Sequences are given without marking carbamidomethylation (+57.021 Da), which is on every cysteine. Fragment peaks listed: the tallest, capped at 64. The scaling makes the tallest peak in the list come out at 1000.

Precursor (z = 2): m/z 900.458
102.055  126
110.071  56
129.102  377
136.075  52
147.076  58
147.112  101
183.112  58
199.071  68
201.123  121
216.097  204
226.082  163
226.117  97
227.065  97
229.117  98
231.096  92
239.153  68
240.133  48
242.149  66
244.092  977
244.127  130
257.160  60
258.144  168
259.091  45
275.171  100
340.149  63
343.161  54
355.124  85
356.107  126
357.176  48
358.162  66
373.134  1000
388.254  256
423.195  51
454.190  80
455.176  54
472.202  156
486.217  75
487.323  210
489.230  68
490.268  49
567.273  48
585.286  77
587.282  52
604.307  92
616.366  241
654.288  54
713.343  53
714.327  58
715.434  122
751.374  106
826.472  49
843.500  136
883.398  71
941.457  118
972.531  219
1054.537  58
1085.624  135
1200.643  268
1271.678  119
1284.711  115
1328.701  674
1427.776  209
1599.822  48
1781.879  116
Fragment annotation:
mz,ion
147.112,y1
275.171,y2
388.254,y3
487.323,y4
616.366,y5
715.434,y6
843.500,y7
972.531,y8
1085.624,y9
1200.643,y10
1271.678,y11
1328.701,y12
1427.776,y13
244.092,b2
373.134,b3
472.202,b4
129.102,y1-H2O
257.160,y2-H2O
258.144,y2-NH3
826.472,y7-NH3
226.082,b2-H2O
227.065,b2-NH3
355.124,b3-H2O
356.107,b3-NH3
454.190,b4-H2O
455.176,b4-NH3
216.097,a2
201.123,internal EV-CO
229.117,internal EV
231.096,internal EE-CO
242.149,internal LQ
259.091,internal EE
340.149,internal EEV-H2O
343.161,internal VGAD
357.176,internal EQV
358.162,internal EEV
486.217,internal DLEQ
102.055,immonium E
Candidate: NEEVGADLEQVEVLQK - very strong
Mods: none | Chemical formula: C76H126N20O30 | Matched intensity: 80% | Cleavages seen: 14 of 15 | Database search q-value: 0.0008 | Protein: Spectrin alpha chain, non-erythrocytic 1 (Sptan1, P16546) | Location: 1116-1131 | Species: Mus musculus | Precursor neutral mass: 1798.901 Da | Stretches of unproven order: N1-E2

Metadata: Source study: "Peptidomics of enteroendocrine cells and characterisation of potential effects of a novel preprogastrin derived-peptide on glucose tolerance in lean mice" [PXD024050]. The sample under study is from Mus musculus. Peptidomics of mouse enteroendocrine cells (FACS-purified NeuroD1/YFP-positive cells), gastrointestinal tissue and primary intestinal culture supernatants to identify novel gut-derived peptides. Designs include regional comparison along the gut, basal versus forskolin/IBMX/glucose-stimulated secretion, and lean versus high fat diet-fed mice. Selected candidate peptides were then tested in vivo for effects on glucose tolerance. The analysis was done without digesting the sample with a protease. The experiment used Q Exactive as its mass spectrometer.